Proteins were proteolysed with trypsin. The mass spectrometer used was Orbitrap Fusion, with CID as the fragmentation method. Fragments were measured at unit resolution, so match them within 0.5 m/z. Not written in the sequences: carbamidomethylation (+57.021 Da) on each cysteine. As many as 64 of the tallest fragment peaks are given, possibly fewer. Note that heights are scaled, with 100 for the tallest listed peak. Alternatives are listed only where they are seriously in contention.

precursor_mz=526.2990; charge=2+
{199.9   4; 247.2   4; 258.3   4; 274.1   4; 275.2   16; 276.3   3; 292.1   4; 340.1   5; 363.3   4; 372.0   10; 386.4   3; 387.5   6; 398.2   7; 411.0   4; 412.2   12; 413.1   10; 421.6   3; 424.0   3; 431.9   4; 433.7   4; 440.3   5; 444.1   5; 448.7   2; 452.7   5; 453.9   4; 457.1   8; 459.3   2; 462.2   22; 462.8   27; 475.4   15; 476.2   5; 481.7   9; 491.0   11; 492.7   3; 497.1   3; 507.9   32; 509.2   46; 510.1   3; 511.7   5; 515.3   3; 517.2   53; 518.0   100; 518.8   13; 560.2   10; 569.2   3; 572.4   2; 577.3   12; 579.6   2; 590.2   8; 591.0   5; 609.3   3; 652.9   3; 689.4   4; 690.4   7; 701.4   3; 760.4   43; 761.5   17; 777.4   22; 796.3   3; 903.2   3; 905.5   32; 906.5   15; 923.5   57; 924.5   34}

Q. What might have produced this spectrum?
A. KYAVDAEKK
Confidence: 99%
Could also be: n/a

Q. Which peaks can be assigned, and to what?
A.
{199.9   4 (none); 247.2   4 (none); 258.3   4 (none); 274.1   4 (b2-H2O+); 275.2   16 (y2+); 276.3   3 (none); 292.1   4 (b2+); 340.1   5 (none); 363.3   4 (none); 372.0   10 (none); 386.4   3 (none); 387.5   6 (none); 398.2   7 (none); 411.0   4 (none); 412.2   12 (none); 413.1   10 (none); 421.6   3 (none); 424.0   3 (none); 431.9   4 (none); 433.7   4 (none); 440.3   5 (none); 444.1   5 (none); 448.7   2 (none); 452.7   5 (none); 453.9   4 (none); 457.1   8 (none); 459.3   2 (none); 462.2   22 (b4+); 462.8   27 (none); 475.4   15 (y4+); 476.2   5 (y4+ isotope); 481.7   9 (none); 491.0   11 (none); 492.7   3 (none); 497.1   3 (none); 507.9   32 (none); 509.2   46 (none); 510.1   3 (none); 511.7   5 (none); 515.3   3 (none); 517.2   53 (parent-H2O++); 518.0   100 (none); 518.8   13 (none); 560.2   10 (b5-NH3+); 569.2   3 (none); 572.4   2 (none); 577.3   12 (b5+); 579.6   2 (none); 590.2   8 (none); 591.0   5 (none); 609.3   3 (none); 652.9   3 (none); 689.4   4 (y6+); 690.4   7 (none); 701.4   3 (none); 760.4   43 (y7+); 761.5   17 (y7+ isotope); 777.4   22 (b7+); 796.3   3 (none); 903.2   3 (none); 905.5   32 (b8+); 906.5   15 (b8+ isotope); 923.5   57 (y8+); 924.5   34 (y8+ isotope)}

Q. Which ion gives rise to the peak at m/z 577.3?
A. m/z 577.3 = b5+; the first 5 residues (KYAVD), charge 1+.